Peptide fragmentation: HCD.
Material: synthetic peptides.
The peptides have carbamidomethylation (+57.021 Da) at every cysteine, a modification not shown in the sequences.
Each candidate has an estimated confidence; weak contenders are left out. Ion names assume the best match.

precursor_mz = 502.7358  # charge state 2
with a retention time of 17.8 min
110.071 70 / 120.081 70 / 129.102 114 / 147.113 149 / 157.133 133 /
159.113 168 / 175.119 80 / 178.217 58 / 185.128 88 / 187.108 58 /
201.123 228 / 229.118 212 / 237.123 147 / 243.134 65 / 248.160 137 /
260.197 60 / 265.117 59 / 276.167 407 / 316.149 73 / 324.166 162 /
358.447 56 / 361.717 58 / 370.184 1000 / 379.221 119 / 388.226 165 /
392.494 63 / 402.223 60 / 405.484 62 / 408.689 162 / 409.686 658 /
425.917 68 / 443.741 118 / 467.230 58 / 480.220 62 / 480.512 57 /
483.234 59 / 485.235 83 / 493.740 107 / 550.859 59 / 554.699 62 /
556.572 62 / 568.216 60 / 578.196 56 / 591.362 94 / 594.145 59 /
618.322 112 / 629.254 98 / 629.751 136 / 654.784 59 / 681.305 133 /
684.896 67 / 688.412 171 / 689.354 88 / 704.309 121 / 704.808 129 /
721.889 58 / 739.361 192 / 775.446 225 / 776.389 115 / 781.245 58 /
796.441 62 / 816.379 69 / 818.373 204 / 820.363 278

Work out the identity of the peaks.
110.071 imm H, 129.102 y1-H2O, 147.113 y1, 159.113 a2, 187.108 b2, 248.160 y2, 324.166 b3, 409.686 y6++, 568.216 y4, 681.305 y5

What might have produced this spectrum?
SVHLCCTK
Match confidence: 98%
Other candidates: none in contention